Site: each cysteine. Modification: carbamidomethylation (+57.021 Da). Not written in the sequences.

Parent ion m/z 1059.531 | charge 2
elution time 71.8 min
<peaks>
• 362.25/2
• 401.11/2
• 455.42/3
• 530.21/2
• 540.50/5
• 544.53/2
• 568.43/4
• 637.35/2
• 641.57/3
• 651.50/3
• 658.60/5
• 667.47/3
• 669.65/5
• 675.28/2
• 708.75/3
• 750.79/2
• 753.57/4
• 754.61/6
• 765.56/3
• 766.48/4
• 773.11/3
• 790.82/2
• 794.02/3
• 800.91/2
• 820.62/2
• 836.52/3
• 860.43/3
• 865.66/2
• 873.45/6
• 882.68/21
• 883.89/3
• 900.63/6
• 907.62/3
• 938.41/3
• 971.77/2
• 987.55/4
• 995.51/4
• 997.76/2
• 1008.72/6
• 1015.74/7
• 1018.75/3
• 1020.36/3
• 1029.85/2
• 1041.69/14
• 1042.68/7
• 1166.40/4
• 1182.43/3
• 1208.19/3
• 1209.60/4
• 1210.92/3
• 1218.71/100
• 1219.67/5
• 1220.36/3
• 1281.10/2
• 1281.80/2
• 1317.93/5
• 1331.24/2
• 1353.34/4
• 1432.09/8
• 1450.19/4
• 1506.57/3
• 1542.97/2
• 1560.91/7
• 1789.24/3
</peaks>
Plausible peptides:
#1 ETVDLENVPIEEVFESLR - high, 99%
PTMs: none
Monoisotopic mass: 2117.0528 Da
Matched intensity: 53%
Bond coverage: 9 of 17
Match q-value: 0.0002
Organism: Arabidopsis thaliana
Measured neutral mass: 2117.047 Da
Ions assigned:
651.50	y5
750.79	y6
1008.72	y8
1218.71	y10
1317.93	y11
1432.09	y12
1560.91	y13
1789.24	y15
900.63	b8
997.76	b9
1542.97	y13-H2O
540.50	b5-H2O
669.65	b6-H2O
882.68	b8-H2O
1219.67	y10 isotope

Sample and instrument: Sample source (organism): Arabidopsis thaliana. The sample: material: plasma membrane fraction, GFP-trap co-immunoprecipitate. The digestion used trypsin. Fragmentation: CID; instrument: LTQ Orbitrap Elite. Expect fragment mass errors of up to 0.5 m/z.